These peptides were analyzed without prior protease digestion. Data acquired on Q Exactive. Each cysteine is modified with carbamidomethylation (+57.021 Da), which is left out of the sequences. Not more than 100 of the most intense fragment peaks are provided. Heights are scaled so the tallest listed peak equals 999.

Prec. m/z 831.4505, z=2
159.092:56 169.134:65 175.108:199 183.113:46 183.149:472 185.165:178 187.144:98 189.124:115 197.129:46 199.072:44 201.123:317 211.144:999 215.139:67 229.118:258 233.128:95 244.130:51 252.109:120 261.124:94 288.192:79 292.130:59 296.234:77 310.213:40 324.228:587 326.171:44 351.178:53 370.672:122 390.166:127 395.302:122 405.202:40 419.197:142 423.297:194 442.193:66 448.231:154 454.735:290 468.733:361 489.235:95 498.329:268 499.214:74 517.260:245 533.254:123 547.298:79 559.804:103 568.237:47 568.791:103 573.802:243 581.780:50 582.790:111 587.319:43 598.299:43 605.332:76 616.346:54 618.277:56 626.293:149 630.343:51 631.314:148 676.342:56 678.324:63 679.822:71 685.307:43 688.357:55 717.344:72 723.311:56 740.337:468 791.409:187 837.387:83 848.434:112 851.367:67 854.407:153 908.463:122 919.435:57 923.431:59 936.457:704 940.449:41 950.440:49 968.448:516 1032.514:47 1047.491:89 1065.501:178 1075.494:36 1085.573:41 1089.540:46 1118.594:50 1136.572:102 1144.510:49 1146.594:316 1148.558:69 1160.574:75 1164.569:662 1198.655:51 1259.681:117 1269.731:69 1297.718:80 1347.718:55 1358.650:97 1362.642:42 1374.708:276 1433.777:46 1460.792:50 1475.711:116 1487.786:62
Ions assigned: 175.108 y2; 201.123 a2; 229.118 b2; 288.192 y3; 310.213 internal VPL; 324.228 internal PLI; 326.171 b3; 351.178 internal VHN; 390.166 internal EPY; 423.297 internal VPLI; 448.231 internal VHNP; 489.235 b4; 498.329 y5; 533.254 b9++; 582.790 b10++; 618.277 b5; 626.293 internal PYEVH; 631.314 b11++; 717.344 b6; 740.337 internal PYEVHN; 854.407 b7; 940.449 a8; 950.440 b8-H2O; 968.448 b8; 1047.491 b9-H2O; 1065.501 b9; 1136.572 a10; 1164.569 b10; 1374.708 b12; 1433.777 y13; 1487.786 b13
Sequence: VEPYEVHNPVPLIVG, probability 99%
Calculated monoisotopic mass: 1660.8825 Da
Precursor mass error: +2.4 ppm
Matched intensity: 41%
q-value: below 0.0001
Neutral mass: 1660.886 Da